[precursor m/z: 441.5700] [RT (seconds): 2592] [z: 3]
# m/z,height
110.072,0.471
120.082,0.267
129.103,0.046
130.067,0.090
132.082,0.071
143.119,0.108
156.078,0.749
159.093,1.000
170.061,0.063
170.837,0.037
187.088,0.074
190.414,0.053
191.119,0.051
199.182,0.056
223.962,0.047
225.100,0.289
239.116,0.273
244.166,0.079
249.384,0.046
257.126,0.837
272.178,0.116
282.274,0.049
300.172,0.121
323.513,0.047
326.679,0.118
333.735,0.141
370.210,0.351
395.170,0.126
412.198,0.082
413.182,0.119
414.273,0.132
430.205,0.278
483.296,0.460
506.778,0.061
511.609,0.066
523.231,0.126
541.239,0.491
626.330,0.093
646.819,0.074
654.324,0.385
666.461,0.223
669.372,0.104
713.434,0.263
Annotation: 110.072 -> imm H, 156.078 -> y1, 159.093 -> imm W, 225.100 -> b2, 239.116 -> y2-H2O, 257.126 -> y2, 272.178 -> internal LW-CO, 300.172 -> internal LW, 370.210 -> y3, 395.170 -> b4-H2O, 412.198 -> b7-NH3 2+, 413.182 -> b4, 483.296 -> y4, 523.231 -> b5-H2O, 541.239 -> b5, 626.330 -> a6, 654.324 -> b6, 669.372 -> y5
Top candidate: HSSTQLWLITH (0.99)
PTMs: none; Molecular formula: C60H91N17O17; Calculated monoisotopic mass: 1321.6779 Da; Order not fixed by the main ion series: H1-S2, S3-T4

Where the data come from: Sample species: Homo sapiens. Frag. method: HCD.